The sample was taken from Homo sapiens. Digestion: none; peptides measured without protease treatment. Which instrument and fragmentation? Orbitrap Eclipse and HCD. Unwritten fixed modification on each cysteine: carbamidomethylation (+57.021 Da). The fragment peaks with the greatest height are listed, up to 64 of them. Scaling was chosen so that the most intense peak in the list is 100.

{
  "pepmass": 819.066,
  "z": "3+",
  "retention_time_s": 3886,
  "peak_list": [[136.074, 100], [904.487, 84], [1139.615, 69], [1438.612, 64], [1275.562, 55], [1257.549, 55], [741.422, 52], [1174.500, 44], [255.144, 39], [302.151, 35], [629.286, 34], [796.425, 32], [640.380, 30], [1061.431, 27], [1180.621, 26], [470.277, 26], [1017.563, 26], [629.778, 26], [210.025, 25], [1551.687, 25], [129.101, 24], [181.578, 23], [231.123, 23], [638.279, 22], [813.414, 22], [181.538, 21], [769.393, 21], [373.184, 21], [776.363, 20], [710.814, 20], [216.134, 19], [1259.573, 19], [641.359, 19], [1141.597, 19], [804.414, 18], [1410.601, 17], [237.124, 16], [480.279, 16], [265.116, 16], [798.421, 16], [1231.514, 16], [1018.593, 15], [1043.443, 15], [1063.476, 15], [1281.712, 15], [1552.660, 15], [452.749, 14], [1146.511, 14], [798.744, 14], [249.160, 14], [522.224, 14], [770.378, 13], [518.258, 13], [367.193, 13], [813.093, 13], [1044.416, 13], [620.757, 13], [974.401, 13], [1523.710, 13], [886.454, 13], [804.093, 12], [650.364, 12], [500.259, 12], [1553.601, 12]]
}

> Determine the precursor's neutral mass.
(m/z − 1.00728) × 3 = 2454.176 Da.

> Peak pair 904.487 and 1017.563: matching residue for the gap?
Subtraction gives 113.076, which matches the residue mass of leucine or isoleucine (L/I) (113.084).

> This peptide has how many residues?
It contains 21 residues.

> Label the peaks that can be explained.
255.144,y2
470.277,y4
640.380,y6
741.422,y7
904.487,y8
452.749,y8++
1017.563,y9
1180.621,y10
974.401,b8
1061.431,b9
1174.500,b10
1275.562,b11
638.279,b11++
1438.612,b12
1551.687,b13
776.363,b13++
1044.416,b9-NH3
1257.549,b11-H2O
629.286,b11-H2O++
629.778,b11-NH3++
710.814,b12-H2O++
1146.511,a10
1523.710,a13
216.134,internal SK
237.124,internal TY-CO
265.116,internal TY
136.074,imm Y

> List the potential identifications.
[-17.0265]-QENQDGRYSLTYIYTGLSKHV [99%]

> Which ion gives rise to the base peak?
What appears at m/z 136.074 is imm Y, namely the immonium ion of tyrosine.

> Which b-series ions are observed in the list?
b8, b9, b10, b11, b12 and b13.

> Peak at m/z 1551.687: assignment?
You are looking at b13 at m/z 1551.687, which corresponds to the first 13 residues (QENQDGRYSLTYI), charge 1+.